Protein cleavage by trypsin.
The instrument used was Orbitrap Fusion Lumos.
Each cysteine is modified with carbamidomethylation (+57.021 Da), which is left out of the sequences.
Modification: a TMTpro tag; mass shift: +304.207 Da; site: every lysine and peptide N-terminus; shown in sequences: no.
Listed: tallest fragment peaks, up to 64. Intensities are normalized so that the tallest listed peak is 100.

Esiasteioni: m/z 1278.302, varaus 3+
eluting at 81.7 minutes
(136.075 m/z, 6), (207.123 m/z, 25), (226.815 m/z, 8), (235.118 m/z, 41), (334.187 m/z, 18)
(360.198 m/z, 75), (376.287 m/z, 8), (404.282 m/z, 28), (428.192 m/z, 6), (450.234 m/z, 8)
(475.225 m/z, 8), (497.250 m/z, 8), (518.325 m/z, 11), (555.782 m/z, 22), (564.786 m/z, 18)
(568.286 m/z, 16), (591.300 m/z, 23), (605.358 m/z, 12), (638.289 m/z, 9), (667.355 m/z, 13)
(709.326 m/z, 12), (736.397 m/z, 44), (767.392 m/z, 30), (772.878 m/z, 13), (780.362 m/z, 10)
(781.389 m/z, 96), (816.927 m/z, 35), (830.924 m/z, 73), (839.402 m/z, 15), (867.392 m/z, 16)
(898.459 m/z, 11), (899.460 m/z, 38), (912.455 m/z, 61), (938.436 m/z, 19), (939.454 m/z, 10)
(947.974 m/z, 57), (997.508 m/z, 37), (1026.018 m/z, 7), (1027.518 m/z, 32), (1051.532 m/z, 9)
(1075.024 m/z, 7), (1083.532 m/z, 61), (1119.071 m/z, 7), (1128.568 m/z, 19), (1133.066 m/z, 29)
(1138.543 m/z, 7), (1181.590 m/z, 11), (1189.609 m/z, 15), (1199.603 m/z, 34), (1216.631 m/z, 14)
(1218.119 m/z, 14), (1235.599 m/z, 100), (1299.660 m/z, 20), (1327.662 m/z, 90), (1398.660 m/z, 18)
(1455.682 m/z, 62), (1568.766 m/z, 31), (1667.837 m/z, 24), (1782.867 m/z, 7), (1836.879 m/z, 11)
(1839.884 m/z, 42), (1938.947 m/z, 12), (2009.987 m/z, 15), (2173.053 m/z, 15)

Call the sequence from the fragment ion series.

Precursor at m/z 1278.302 and 3+, hence neutral mass 3831.884 Da.

y ladder as read from the C-terminus, with water plus a proton (19.018) as the base:
y 360.198: +341.180 = an open gap
y 475.225: +115.027 = D
y 638.289: +163.064 = Y
y 709.326: +71.037 = A
y 780.362: +71.036 = A
y 867.392: +87.030 = S
y 938.436: +71.044 = A
y 1138.543: +200.107 = a gap that may be L/I + S, or T + V (this step gives no order)
y 1235.599: +97.056 = P
y 1398.660: +163.061 = Y
y 1455.682: +57.022 = G
y 1568.766: +113.084 = L/I
y 1667.837: +99.071 = V
y 1782.867: +115.030 = D
y 1839.884: +57.017 = G
y 1938.947: +99.063 = V
y 2009.987: +71.040 = A
y 2173.053: +163.066 = Y
Spacing between the final y ion and MH+: 1659.84 = an open gap

b-ion series, N-terminus onward, starting at 1.007 (a proton):
b1 404.282: +403.275 = V with the terminal +304.21
b2 518.325: +114.043 = N
b3 605.358: +87.033 = S
b4 736.397: +131.039 = M
b5 899.460: +163.063 = Y
b6 1027.518: +128.058 = Q
b7 1128.568: +101.050 = T
b8 1199.603: +71.035 = A
b9 1327.662: +128.059 = Q

b 1327.662 plus y 2173.053 differs from the neutral mass plus two protons by 333.18 = an open gap

Sequence with mass gaps: VNSMYQTAQ{333.18}YAVGDVLGYP{200.107}ASAAYD{341.180}. I and L are not distinguished.

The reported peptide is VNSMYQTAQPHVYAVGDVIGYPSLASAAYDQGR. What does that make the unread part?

PHV accounts for the 333.18 gap (calc. 333.180).
SL accounts for the 200.107 gap (calc. 200.116).
QGR accounts for the 341.180 gap (calc. 341.181).
Total: 3831.885 Da calculated, 3831.884 Da from the precursor.

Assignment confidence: 0.99
Explained peaks: {"136.075": "imm(Y)", "207.123": "int. PH-CO", "235.118": "int. PH", "334.187": "int. PHV", "360.198": "y3", "376.287": "a1", "404.282": "b1", "475.225": "y4", "497.250": "int. PHVY", "518.325": "b2", "568.286": "int. PHVYA", "605.358": "b3", "638.289": "y5", "667.355": "int. PHVYAV", "709.326": "y6", "736.397": "b4", "772.878": "b11-NH3++", "780.362": "y7", "781.389": "b11++", "830.924": "b12++", "867.392": "y8", "899.460": "b5", "912.455": "b13++", "938.436": "y9", "939.454": "b14-NH3++", "947.974": "b14++", "997.508": "b15++", "1026.018": "b16++", "1027.518": "b6", "1075.024": "b17-NH3++", "1083.532": "b17++", "1128.568": "b7", "1133.066": "b18++", "1138.543": "y11", "1181.590": "b8-H2O", "1189.609": "b19++", "1199.603": "b8", "1218.119": "b20++", "1235.599": "y12", "1299.660": "b21++", "1327.662": "b9", "1398.660": "y13", "1455.682": "y14", "1568.766": "y15", "1667.837": "y16", "1782.867": "y17", "1839.884": "y18", "1938.947": "y19", "2009.987": "y20", "2173.053": "y21"}